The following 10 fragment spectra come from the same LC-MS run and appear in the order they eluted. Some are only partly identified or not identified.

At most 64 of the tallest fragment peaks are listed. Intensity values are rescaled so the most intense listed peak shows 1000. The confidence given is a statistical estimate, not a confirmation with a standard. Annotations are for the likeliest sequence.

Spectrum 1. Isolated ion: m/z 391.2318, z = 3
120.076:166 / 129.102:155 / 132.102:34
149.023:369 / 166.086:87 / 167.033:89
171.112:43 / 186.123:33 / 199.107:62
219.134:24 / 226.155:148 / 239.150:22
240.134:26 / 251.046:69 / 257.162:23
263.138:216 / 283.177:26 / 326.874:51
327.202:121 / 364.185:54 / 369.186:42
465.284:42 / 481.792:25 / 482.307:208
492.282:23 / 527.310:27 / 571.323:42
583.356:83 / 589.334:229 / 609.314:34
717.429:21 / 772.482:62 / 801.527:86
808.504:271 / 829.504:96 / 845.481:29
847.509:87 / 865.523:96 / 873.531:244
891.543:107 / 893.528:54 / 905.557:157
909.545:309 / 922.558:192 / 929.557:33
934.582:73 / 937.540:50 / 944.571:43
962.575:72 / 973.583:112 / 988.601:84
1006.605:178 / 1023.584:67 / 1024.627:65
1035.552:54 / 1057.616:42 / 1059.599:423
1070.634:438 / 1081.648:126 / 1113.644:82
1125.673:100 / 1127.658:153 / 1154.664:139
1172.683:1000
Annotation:
  166.09 y1
  171.11 a2
  199.11 b2
  263.14 y2
  283.18 b5-H2O^2
  327.20 b3
  364.19 y3
  482.31 PKQK internal
  492.28 y4
  527.31 y9-NH3^2
  571.32 y5-H2O
  583.36 b5
  589.33 y5
  717.43 y6
  808.50 b7
  845.48 y7
  891.54 b8-H2O
  909.55 b8
  973.58 y8
  988.60 b9-H2O
  1006.61 b9
  1070.63 y9
Rank 1: TPKQKPKTPF, high, 99%
Mass error: -2.1 ppm
Precursor neutral mass: 1170.674 Da

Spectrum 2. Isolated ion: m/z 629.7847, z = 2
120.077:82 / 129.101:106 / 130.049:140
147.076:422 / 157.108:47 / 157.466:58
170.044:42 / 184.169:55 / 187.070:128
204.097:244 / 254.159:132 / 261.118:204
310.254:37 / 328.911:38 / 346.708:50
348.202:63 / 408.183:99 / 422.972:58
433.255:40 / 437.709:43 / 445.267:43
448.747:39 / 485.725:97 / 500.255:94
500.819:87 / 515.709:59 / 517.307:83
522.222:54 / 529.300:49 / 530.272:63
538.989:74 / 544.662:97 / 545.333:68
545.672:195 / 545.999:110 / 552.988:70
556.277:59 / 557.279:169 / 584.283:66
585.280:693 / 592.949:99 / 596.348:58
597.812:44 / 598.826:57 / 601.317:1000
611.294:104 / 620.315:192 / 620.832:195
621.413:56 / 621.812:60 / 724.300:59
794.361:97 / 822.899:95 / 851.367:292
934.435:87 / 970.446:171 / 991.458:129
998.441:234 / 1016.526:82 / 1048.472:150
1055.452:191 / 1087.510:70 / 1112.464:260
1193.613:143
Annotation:
  120.08 immonium F
  130.05 y1-NH3
  147.08 y1
  187.07 y2-NH3
  204.10 y2
  261.12 y3
  348.20 b3
  408.18 y4
  522.22 y6
  794.36 b8
  851.37 b9
  970.45 a10
  998.44 b10
  1055.45 b11
  1112.46 b12
Rank 1: IPHGGM(+15.99)QGGFGGQ, high, 98%
Mass error: -1.0 ppm
Precursor neutral mass: 1257.555 Da

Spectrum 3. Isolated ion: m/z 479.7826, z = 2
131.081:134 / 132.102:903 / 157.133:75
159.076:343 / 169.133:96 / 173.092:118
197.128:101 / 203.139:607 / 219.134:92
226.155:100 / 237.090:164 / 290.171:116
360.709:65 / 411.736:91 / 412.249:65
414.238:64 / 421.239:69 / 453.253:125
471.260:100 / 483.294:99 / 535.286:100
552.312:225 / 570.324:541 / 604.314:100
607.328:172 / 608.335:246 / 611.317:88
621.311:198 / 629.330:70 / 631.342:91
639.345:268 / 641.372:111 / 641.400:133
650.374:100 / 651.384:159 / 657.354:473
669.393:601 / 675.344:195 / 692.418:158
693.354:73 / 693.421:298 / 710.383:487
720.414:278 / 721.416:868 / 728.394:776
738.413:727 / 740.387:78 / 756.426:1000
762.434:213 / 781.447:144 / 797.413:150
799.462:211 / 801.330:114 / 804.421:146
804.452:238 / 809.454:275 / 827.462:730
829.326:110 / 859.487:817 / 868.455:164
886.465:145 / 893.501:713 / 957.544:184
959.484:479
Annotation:
  131.08 SA-CO internal
  132.10 y1
  159.08 SA internal
  169.13 a2
  197.13 b2
  203.14 y2
  226.16 PK internal
  290.17 y3
  414.24 b9^2
  421.24 y9-H2O^2
  483.29 b5
  552.31 b6-H2O
  570.32 b6
  641.40 a7
  651.38 b7-H2O
  669.39 b7
  738.41 b8-H2O
  756.43 b8
  762.43 y8
  799.46 a9
  809.45 b9-H2O
  827.46 b9
  859.49 y9
Rank 1: VPKSASVSAL, high, 99%
Mass error: +1.2 ppm
Precursor neutral mass: 957.551 Da

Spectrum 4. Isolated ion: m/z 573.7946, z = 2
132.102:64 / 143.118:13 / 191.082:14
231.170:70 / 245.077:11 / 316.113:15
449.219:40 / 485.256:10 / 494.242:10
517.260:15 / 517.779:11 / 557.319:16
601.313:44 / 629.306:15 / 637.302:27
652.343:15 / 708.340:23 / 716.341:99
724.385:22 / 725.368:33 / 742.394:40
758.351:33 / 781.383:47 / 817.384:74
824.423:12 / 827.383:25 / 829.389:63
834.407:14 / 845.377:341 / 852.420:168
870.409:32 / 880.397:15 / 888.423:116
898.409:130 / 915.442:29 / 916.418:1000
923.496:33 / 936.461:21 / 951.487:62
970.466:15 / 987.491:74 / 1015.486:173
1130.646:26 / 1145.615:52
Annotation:
  132.10 y1
  231.17 y2
  245.08 DE internal
  316.11 DEA internal
  601.31 b5
  629.31 PRLM(+15.99)D internal
  652.34 b6-CH4SO
  716.34 b6
  742.39 y7-CH4SO
  758.35 PRLM(+15.99)DE internal
  781.38 b7-CH4SO
  817.38 a7
  845.38 b7
  852.42 b8-CH4SO
  888.42 a8
  898.41 b8-H2O
  916.42 b8
  951.49 b9-CH4SO
  987.49 a9
  1015.49 b9
Rank 1: SPRLM(+15.99)DEAVL, high, 99%
Mass error: -0.4 ppm
Precursor neutral mass: 1145.575 Da

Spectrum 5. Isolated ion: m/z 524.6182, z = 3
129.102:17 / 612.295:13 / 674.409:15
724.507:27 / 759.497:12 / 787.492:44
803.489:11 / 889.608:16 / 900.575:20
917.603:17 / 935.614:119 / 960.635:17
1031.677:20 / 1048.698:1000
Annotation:
  612.30 y5
Rank 1: NSQYLKLLSSQKY, low, 60%; anything else, low, 40%
Precursor neutral mass: 1570.833 Da

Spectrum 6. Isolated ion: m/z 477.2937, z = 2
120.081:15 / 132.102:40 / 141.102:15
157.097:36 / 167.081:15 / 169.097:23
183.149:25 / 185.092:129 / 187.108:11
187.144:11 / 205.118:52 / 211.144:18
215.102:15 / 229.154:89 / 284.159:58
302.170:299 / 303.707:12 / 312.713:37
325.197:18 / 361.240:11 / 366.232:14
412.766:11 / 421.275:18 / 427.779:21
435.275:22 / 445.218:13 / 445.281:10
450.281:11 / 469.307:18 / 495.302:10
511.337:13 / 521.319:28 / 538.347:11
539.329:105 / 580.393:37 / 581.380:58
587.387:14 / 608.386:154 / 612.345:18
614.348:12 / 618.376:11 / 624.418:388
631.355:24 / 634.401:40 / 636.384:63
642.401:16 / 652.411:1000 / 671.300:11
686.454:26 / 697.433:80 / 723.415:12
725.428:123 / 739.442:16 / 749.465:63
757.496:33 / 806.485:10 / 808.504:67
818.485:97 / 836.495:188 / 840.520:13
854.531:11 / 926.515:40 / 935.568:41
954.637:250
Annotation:
  141.10 a2
  157.10 PS-CO internal
  167.08 PS-H2O internal
  169.10 b2
  183.15 LP-CO internal
  185.09 PS internal
  187.11 y2-H2O
  205.12 y2
  211.14 LP internal
  284.16 y3-H2O
  302.17 y3
  325.20 b3
  366.23 b7-H2O^2
  511.34 a5
  521.32 b5-H2O
  539.33 b5
  581.38 PRLTL internal
  624.42 a6
  634.40 b6-H2O
  652.41 b6
  749.47 b7
  808.50 a8
  818.49 b8-H2O
  836.50 b8
Rank 1: APRLTLPSV, fairly high, 85%; LTRPALPSV, very low, 15%
Mass error: +2.4 ppm
Precursor neutral mass: 952.573 Da

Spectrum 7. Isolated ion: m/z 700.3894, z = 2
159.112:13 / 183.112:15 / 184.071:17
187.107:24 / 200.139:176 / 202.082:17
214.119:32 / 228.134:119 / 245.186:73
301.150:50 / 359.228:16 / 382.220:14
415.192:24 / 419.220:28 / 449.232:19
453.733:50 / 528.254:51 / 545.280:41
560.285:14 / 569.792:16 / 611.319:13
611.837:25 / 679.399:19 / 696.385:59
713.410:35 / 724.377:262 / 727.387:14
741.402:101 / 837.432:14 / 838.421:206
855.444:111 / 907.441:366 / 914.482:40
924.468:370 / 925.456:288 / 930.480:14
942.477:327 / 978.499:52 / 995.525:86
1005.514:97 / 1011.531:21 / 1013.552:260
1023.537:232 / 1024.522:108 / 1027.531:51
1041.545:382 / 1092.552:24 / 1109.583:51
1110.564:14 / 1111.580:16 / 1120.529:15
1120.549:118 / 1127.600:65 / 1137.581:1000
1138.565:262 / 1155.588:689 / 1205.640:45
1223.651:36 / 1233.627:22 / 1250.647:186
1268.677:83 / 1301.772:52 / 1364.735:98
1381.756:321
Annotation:
  159.11 SV-CO internal
  184.07 NS-H2O internal
  187.11 SV internal
  200.14 NI-CO internal
  202.08 NS internal
  214.12 VN internal
  228.13 NI internal
  245.19 y2
  301.15 VNS internal
  359.23 y3
  382.22 b3
  415.19 NSVN internal
  419.22 b7-H2O^2
  528.25 b4-NH3
  545.28 b4
  713.41 a6
  724.38 b6-NH3
  727.39 PRYPVN internal
  741.40 b6
  837.43 b7-H2O
  838.42 b7-NH3
  855.44 b7
  914.48 a8
  924.47 b8-H2O
  925.46 b8-NH3
  942.48 b8
  1013.55 a9
  1023.54 b9-H2O
  1024.52 b9-NH3
  1041.55 b9
  1127.60 a10
  1137.58 b10-H2O
  1138.57 b10-NH3
  1155.59 b10
  1268.68 b11
Rank 1: QPRYPVNSVNIL, high, 99%
Mass error: +1.6 ppm
Precursor neutral mass: 1398.764 Da

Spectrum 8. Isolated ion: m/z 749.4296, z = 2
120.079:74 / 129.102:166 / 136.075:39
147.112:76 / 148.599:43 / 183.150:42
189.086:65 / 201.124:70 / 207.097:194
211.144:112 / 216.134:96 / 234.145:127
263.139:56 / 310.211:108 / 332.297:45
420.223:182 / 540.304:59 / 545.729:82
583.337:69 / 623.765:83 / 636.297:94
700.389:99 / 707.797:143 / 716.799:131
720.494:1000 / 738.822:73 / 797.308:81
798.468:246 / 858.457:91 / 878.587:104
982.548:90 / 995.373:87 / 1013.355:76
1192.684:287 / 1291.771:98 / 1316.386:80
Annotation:
  189.09 y2-H2O
  207.10 y2
  216.13 b2
  310.21 PLV internal
  540.30 b11^2
  700.39 y7
  798.47 b8
  982.55 b10
  1192.68 b12
  1291.77 b13
Rank 1: SKPTLSALPSPLVTS, fairly high, 90%
Mass error: -0.2 ppm
Precursor neutral mass: 1496.845 Da

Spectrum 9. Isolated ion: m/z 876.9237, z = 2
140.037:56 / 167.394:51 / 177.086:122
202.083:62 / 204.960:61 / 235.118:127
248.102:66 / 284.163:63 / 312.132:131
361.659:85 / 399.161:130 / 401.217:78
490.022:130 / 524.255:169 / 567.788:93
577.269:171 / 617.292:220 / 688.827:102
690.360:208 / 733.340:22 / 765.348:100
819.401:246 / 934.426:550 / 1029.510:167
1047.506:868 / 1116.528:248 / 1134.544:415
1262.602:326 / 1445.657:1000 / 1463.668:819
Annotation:
  177.09 y2
  202.08 NS internal
  235.12 b2
  524.26 b9^2
  577.27 b5
  688.83 b12^2
  690.36 b6
  819.40 b7
  934.43 b8
  1029.51 b9-H2O
  1047.51 b9
  1116.53 b10-H2O
  1134.54 b10
  1262.60 b11
  1445.66 b13-H2O
  1463.67 b13
Rank 1: HPQDVIEDLSQNSITG, high, 99%
Mass error: +0.1 ppm
Precursor neutral mass: 1751.833 Da

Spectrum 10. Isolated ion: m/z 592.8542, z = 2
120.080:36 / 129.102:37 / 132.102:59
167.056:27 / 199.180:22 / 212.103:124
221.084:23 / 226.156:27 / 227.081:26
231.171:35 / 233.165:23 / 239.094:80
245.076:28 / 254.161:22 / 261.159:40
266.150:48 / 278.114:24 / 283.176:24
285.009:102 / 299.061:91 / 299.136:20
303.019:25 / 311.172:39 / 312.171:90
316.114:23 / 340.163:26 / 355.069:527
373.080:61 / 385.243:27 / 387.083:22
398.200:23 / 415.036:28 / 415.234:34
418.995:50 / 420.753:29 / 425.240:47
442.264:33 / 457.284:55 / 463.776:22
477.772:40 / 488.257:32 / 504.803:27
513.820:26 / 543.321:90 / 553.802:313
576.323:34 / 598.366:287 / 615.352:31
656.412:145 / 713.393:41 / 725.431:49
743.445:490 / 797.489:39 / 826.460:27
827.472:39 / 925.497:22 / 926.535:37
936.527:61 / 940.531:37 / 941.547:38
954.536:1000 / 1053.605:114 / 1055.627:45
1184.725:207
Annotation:
  120.08 immonium F
  132.10 y1
  212.10 PN internal
  226.16 b2
  231.17 y2
  299.14 SPN internal
  311.17 PNV internal
  398.20 SPNV internal
  415.23 PFGI internal
  420.75 b8^2
  425.24 y4-NH3
  442.26 y4
  477.77 b9^2
  543.32 b5
  615.35 PFGILS internal
  656.41 b6
  725.43 b7-H2O
  743.45 b7
  936.53 b9-H2O
  941.55 y9-H2O
  954.54 b9
  1053.61 b10
Rank 1: KPFGILSPNVL, high, 99%
Mass error: -2.2 ppm
Precursor neutral mass: 1183.694 Da

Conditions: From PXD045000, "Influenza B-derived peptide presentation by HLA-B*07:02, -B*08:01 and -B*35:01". Sample origin: Homo sapiens. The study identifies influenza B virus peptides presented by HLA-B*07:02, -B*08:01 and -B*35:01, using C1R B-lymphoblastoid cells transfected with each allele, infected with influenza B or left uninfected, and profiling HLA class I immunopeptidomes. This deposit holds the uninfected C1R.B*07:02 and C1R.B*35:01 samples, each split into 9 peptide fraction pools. Cryomilled cell lysis, HLA-I immunoaffinity purification with W6/32, acid elution, RP-HPLC fractionation pooled into 9 pools, iRT peptides spiked; DDA LC-MS/MS on Q Exactive Plus. The workflow contained no protease digestion step.